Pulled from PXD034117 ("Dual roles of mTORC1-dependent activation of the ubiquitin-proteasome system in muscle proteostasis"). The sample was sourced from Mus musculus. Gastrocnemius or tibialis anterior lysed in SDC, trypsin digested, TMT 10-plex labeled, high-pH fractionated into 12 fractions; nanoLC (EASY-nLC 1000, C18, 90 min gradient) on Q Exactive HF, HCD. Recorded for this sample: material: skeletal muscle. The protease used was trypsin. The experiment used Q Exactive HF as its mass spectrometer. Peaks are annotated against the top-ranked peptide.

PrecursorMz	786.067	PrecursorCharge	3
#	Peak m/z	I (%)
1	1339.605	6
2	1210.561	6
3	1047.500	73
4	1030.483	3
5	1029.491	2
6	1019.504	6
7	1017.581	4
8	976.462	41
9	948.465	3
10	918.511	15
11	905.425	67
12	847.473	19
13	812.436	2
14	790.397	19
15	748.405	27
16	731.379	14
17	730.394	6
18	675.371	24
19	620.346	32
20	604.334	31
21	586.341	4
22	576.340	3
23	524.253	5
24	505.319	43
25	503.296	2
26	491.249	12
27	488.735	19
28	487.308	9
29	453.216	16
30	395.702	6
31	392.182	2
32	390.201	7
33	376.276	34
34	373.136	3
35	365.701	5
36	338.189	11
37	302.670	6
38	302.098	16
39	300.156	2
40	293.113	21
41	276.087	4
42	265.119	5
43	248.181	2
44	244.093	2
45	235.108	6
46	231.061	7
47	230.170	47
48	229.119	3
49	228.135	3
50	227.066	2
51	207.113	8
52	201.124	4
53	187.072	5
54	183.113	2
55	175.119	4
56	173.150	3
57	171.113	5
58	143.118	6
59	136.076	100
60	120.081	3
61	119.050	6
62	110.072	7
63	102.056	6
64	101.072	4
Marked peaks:
101.07  immonium Q
102.06  immonium E
136.08  immonium Y
143.12  int VA-CO
171.11  int VA
187.07  int AD
201.12  int EV-CO
207.11  int AY-CO
228.14  int VQ
229.12  int EV
230.17  intact tag
231.06  int DD
235.11  int AY
244.09  int QD
265.12  int YE-CO
293.11  int YE
300.16  int LAD
302.10  int ADD
365.70  y4-H2O++
373.14  int QDE
376.28  y1
390.20  b1
392.18  int YEV
487.31  y2-H2O
491.25  b2
505.32  y2
576.34  a3
604.33  b3
620.35  y3
675.37  b4
730.39  y4-H2O
731.38  y4-NH3
748.41  y4
790.40  b5
847.47  y5
905.43  b6
918.51  y6
948.47  a7
976.46  b7
1017.58  y7
1019.50  a8
1029.49  b8-H2O
1047.50  b8
1210.56  b9
1339.61  b10
Proposed sequence: [TMT6plex]-C[Carbamidomethyl]TLADDAAYEVAVQDEK[TMT6plex] (99%)
Elemental formula: C95[13C]8H164N22[15N]2O36S | Calculated mass: 2355.1670 Da | Bonds covered: 16 of 16 | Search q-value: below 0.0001 | From protein: Myosin-binding protein C, fast-type (Mybpc2, Q5XKE0) | Residues: 313-329 | Protein's organism: Mus musculus | Observed mass: 2355.179 Da | Stretches of unproven order: none